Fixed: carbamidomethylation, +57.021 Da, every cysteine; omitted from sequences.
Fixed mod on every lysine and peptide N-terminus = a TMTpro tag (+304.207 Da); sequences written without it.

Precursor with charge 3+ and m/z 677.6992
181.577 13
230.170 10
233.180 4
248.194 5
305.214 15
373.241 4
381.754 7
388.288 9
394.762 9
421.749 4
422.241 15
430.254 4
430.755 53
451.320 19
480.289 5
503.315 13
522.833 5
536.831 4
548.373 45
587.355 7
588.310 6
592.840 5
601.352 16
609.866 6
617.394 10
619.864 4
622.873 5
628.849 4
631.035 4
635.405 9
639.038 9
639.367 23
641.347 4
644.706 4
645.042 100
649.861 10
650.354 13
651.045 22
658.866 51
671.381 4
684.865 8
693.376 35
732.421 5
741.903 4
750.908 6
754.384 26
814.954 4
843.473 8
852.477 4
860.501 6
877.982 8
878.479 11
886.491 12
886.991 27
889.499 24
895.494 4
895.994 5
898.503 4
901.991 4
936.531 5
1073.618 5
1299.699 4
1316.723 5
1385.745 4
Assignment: RRAGDVLEDS[Phospho]PK
Posterior probability: 99%
PTMs: phosphorylation on S10; Chemical formula: C71[13C]14H146N21[15N]4O29P; Precursor error: -2.4 ppm; Share of listed intensity explained: 57%; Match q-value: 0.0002; From protein: Hepatoma-derived growth factor (Hdgf, P51859); Position in protein: 156-167; Taxon: Mus musculus; Measured neutral mass: 2030.076 Da; Order not fixed by the main ion series: R1-G4
Peak annotations: parent-H3PO4 3+ (645.042), b5 2+ (430.755), b9 2+ (658.866), y2 (548.373), b10-H3PO4 2+ (693.376), y1 (451.320), b8 2+ (601.352), b5-NH3 2+ (422.241), cleaved tag (305.214), b9-NH3 2+ (650.354), b9-H2O 2+ (649.861), y3-H3PO4 (617.394), b5-NH3 (843.473), b5 (860.501), b6 2+ (480.289), y4-H3PO4 (732.421), y7-H3PO4 (1073.618), b9 (1316.723), b8-NH3 2+ (592.840), b10-H3PO4 (1385.745), b11-H3PO4 2+ (741.903), b9-NH3 (1299.699), b4 2+ (373.241), b7 2+ (536.831), b5-H2O 2+ (421.749)

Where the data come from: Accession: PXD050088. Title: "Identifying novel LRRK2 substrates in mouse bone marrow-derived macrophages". Material from Mus musculus was analysed. Sample details: material: bone marrow-derived macrophages. enzyme=trypsin. MS/MS on Orbitrap Eclipse, fragmentation by HCD.